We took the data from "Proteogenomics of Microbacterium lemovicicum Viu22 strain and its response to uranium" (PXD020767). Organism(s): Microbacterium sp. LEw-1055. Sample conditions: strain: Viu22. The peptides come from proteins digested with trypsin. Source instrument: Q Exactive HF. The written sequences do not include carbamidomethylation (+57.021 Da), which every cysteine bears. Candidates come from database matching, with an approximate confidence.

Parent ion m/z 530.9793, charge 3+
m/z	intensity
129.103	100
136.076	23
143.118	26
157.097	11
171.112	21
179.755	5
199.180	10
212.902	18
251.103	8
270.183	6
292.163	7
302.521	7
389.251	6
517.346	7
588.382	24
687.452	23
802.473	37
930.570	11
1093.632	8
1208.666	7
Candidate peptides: {"VGLIDYKDVATLRK": "99%"}
Mods: none
Cleavages seen: 9 of 13
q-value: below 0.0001
Labelled peaks: y4 at 517.35; y5 at 588.38; y6 at 687.45; y7 at 802.47; y8 at 930.57; y9 at 1093.63; y10 at 1208.67; b2 at 157.10; b3 at 270.18; a2 at 129.10; int GL-CO at 143.12; int GL at 171.11; int YK at 292.16; Y immonium at 136.08